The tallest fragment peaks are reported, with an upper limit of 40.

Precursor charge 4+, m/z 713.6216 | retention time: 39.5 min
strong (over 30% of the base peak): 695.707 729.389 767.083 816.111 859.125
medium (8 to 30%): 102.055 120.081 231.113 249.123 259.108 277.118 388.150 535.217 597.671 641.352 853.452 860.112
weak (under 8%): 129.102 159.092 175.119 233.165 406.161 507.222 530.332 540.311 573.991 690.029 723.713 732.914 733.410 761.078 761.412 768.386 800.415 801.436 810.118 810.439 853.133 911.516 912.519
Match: EFEFLTYMATHPNRVITRDELLR
Probability: 99%
PTMs: none
Calculated mass: 2850.4487 Da
Mass error: +3.0 ppm
Intensity explained: 81%
Cleavages seen: 11 of 22
From protein: Two component transcriptional regulator, winged helix family (Amuc_1728, B2UMJ0)
Residues: 162-184
Precursor neutral mass: 2850.457 Da
Order not shown by the fragments: E1-F2, H11-D19, E20-L22
Fragment assignments: a1 at 102.055; F immonium at 120.081; y1 at 175.119; a2 at 249.123; b2-H2O at 259.108; b2 at 277.118; b3-H2O at 388.150; b3 at 406.161; y4 at 530.332; b4-H2O at 535.217; y13^3+ at 540.311; y14^3+ at 573.991; y15^3+ at 597.671; y16^3+ at 641.352; y17^3+ at 695.707; y18^3+ at 729.389; y12-NH3^2+ at 732.914; y12-NH3^2+ 13C at 733.410; y19^3+ at 767.083; y20^3+ at 816.111; y21^3+ at 859.125

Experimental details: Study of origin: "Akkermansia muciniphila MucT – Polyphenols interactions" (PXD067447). The sample analysed here came from Akkermansia muciniphila ATCC BAA-835. Experimental condition: strain: MucT (ATCC BAA-835); material: cells; medium: basal medium; treatment: vehicle control; time: 12 h. Digestion was done with trypsin. The instrument in this experiment was Orbitrap Exploris 480; ions were fragmented by HCD.